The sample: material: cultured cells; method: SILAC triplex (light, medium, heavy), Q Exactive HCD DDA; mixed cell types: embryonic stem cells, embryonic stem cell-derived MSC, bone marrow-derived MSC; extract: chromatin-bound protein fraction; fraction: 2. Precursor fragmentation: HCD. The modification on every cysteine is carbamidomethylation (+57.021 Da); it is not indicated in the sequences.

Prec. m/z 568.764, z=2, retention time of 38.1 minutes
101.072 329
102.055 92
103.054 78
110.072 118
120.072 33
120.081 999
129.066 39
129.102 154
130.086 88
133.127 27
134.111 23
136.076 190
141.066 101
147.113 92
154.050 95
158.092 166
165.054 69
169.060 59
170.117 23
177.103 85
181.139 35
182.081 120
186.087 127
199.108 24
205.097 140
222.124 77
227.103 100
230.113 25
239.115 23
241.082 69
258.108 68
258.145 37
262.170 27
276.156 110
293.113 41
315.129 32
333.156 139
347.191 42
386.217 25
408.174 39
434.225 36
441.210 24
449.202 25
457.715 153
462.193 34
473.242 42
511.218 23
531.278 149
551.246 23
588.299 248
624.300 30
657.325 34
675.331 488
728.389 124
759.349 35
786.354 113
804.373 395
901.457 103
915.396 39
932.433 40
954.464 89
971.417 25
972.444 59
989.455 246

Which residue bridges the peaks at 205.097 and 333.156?
That is a gap of 128.059, so it matches glutamine (Q) (residue mass 128.059).

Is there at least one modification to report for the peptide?
None.

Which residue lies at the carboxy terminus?
Lysine, symbol K.

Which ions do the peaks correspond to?
101.072 → imm. Q
102.055 → imm. E
120.081 → imm. F
129.102 → y1-H2O
130.086 → y1-NH3
147.113 → y1
158.092 → GQ-CO internal
177.103 → a2
186.087 → GQ internal
205.097 → b2
230.113 → QE-CO internal
258.108 → QE internal
258.145 → y2-H2O
276.156 → y2
315.129 → GQE internal
333.156 → b3
347.191 → y3
434.225 → y4
457.715 → y9-H2O++
531.278 → y5
588.299 → y6
657.325 → y7-H2O
675.331 → y7
804.373 → y8
932.433 → y9
989.455 → y10

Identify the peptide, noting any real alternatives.
1. FGQESGPSAEK (secure)

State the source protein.
FUN14 domain-containing protein 2 (FUNDC2, Q9BWH2), residues 70 to 80.

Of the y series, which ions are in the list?
y1, y2, y3, y4, y5, y6, y7, y8, y9 and y10.

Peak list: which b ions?
b2 and b3.

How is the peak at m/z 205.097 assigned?
For m/z 205.097, the assignment is b2: the first 2 residues (FG), charge 1+.